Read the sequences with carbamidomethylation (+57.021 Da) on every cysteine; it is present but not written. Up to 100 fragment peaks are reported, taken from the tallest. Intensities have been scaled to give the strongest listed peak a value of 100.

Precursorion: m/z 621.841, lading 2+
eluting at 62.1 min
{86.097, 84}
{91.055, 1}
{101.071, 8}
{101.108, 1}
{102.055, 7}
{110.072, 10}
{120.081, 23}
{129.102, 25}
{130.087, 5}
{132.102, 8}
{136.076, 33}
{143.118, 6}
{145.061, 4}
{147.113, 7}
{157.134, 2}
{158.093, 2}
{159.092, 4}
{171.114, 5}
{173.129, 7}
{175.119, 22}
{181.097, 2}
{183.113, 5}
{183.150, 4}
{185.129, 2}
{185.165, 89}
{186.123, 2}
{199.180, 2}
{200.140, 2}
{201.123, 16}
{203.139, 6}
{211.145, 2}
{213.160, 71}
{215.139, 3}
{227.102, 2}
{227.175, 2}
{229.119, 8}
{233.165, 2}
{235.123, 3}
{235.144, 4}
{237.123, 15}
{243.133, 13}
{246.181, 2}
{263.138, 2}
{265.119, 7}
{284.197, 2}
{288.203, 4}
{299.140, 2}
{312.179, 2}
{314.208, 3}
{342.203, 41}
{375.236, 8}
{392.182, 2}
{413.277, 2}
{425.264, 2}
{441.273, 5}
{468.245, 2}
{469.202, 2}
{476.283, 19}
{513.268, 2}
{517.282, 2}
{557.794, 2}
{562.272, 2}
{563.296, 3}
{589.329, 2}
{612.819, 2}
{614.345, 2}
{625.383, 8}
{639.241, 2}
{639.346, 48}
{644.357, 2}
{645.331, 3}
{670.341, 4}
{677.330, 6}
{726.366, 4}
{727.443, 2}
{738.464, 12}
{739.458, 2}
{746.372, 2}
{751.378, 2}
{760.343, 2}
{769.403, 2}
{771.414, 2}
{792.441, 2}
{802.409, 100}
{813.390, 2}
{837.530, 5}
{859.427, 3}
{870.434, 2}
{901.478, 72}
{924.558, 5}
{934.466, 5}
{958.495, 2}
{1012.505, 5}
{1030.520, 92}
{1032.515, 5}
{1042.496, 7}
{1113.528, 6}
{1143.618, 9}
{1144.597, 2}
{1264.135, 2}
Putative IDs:
- VLEVYYTSLR | 0.99
Matched intensity: 74%; Protein: C-X-C motif chemokine 13 (CXCL13, O43927); Precursor neutral mass: 1241.667 Da
Peak assignments: 86.10 imm L/I; 102.06 imm E; 136.08 imm Y; 158.09 y1-NH3; 173.13 internal SL-CO; 175.12 y1; 183.11 internal SL-H2O; 185.17 a2; 201.12 internal SL; 213.16 b2; 215.14 internal LE-CO; 229.12 internal EV; 235.14 internal VY-CO; 237.12 internal YT-CO; 243.13 internal LE; 263.14 internal VY; 265.12 internal YT; 288.20 y2; 314.21 a3; 342.20 b3; 375.24 y3; 392.18 internal EVY; 413.28 a4; 441.27 b4; 476.28 y4; 563.30 y9-H2O^2+; 639.35 y5; 802.41 y6; 901.48 y7; 1012.51 y8-H2O; 1030.52 y8

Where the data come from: The sample was obtained from Homo sapiens. Recorded for this sample: material: lung tissue; clinical group: adjacent non-malignant lung tissue; method: nanoLC-MS/MS, Q Exactive Plus, data-dependent, label-free. For these spectra the fragmentation method was HCD.